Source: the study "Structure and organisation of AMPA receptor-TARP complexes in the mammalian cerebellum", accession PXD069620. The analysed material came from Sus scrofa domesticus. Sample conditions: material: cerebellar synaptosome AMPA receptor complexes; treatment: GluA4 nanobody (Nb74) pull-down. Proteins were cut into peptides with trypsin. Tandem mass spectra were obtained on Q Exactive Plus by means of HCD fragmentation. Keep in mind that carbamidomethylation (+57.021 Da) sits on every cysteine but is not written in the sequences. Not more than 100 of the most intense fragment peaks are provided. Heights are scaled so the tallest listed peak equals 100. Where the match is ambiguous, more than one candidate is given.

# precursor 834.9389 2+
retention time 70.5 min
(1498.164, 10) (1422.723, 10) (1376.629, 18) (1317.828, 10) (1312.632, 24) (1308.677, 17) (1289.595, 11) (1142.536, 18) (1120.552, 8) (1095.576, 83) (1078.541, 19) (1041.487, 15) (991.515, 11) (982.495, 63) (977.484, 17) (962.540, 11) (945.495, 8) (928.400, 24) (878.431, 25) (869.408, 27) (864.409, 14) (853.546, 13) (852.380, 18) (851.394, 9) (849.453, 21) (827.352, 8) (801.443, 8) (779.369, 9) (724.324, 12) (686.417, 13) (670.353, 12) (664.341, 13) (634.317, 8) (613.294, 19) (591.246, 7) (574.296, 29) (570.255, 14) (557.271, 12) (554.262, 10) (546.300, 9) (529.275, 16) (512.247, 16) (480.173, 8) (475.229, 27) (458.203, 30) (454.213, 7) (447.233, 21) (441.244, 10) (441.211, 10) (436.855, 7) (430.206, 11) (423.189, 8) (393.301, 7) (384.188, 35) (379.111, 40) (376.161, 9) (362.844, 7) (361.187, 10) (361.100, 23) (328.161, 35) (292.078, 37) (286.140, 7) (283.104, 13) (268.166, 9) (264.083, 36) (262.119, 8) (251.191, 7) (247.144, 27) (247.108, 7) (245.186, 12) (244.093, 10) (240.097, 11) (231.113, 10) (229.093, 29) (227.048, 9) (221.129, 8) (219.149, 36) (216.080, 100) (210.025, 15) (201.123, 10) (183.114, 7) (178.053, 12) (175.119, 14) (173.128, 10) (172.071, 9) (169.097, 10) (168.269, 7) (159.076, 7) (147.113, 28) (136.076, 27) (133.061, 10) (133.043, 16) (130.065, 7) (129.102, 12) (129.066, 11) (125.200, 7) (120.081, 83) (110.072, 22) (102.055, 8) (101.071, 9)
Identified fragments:
ion	m/z
y3	384.188
y4	512.247
y5	613.294
y7	869.408
y8	982.495
y9	1095.576
y11	1308.677
b2	247.144
b3	361.187
b4	475.229
b5	574.296
y6-NH3	724.324
y7-H2O	851.394
y7-NH3	852.380
b4-NH3	458.203
b5-NH3	557.271
b6-NH3	670.353
a2	219.149
a4	447.233
a5	546.300
internal-NNV	328.161
internal-FNN	376.161
internal-NNVL	441.244
imm. Q	101.071
imm. H	110.072
imm. F	120.081
Peptide: VFNNVLLQQTQHLD
P(correct): 99%
Also possible: none
Modified residues: none
Calculated monoisotopic mass: 1667.8631 Da
Backbone bonds with an ion: 9 of 13
Protein match: Nck-associated protein 1 (NCKAP1, A0A8D1MVJ5)
Protein's organism: Sus scrofa
Residues whose order the peaks leave open: V1-F2, H12-D14